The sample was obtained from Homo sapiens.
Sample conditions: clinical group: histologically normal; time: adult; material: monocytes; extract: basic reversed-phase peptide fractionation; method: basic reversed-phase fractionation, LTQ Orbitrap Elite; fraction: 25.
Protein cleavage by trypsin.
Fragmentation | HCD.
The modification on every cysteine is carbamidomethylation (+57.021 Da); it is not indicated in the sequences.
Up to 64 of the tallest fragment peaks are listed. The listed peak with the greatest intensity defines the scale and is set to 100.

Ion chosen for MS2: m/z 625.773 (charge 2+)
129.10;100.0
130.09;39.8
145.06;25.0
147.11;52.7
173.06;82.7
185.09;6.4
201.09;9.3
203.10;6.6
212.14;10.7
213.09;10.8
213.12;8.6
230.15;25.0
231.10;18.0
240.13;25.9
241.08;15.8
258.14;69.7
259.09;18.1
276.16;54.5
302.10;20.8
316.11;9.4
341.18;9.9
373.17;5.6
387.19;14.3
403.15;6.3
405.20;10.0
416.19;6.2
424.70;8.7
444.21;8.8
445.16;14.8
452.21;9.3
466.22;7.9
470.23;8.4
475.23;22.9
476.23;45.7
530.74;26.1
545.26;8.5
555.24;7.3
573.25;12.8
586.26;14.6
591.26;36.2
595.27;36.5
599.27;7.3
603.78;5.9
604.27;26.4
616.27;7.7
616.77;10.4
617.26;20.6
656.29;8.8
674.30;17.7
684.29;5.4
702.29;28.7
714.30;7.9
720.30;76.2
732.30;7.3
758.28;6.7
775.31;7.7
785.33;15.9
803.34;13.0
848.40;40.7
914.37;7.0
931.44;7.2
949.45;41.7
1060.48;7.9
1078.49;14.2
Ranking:
- [+43.0058]-EETKEDAEEK: 99%
Molecular formula: C49H79N13O25
Backbone bonds with an ion: 9 of 9
Organism: Homo sapiens
Stretches of unproven order: none
Fragment assignments:
129.10: y1-H2O
130.09: y1-NH3
145.06: a1
147.11: y1
173.06: b1
201.09: int. AE
203.10: int. ET-CO
212.14: int. TK-H2O
213.09: int. ET-H2O
230.15: int. TK
231.10: int. ET
241.08: int. EE-H2O
258.14: y2-H2O
259.09: int. EE
276.16: y2
302.10: b2
316.11: int. EDA
373.17: int. KED
387.19: y3-H2O
403.15: b3
405.20: y3
416.19: y7-NH3^2
424.70: y7^2
444.21: int. KEDA
445.16: int. EDAE
466.22: y8-H2O^2
475.23: y8^2
476.23: y4
530.74: y9-H2O^2
573.25: y5-H2O
591.26: y5
616.77: prec-H2O^2
617.26: prec-NH3^2
702.29: y6-H2O
720.30: y6
758.28: b6-NH3
775.31: b6
848.40: y7
931.44: y8-H2O
949.45: y8
1060.48: y9-H2O
1078.49: y9